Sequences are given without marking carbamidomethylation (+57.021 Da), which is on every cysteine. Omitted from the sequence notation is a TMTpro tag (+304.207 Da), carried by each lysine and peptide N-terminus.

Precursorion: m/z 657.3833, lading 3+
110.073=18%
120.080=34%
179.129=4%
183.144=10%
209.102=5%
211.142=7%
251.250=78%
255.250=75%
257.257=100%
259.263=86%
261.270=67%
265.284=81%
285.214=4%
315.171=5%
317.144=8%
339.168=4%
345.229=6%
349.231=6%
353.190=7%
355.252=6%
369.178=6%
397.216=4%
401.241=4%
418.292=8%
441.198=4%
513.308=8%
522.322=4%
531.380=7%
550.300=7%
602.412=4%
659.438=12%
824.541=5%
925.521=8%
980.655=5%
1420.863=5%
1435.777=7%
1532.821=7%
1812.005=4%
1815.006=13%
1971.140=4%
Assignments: 120.080 Imm-F; 550.300 b2; 980.655 y5; 1420.863 y9
Assignment: NMPIDDLFLKR
Probability correct: 60%
Could also be: something unlisted [40%]

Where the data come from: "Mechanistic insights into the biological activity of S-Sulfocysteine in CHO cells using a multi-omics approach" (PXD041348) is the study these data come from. The sample was sourced from Cricetulus griseus. Conditions of this sample: run type: fraction series; strain: CHO-K1 GS; material: cells; extract: tryptic peptides, high pH reversed-phase fraction; fraction: fraction 4. Digest: trypsin. The data come from timsTOF Pro.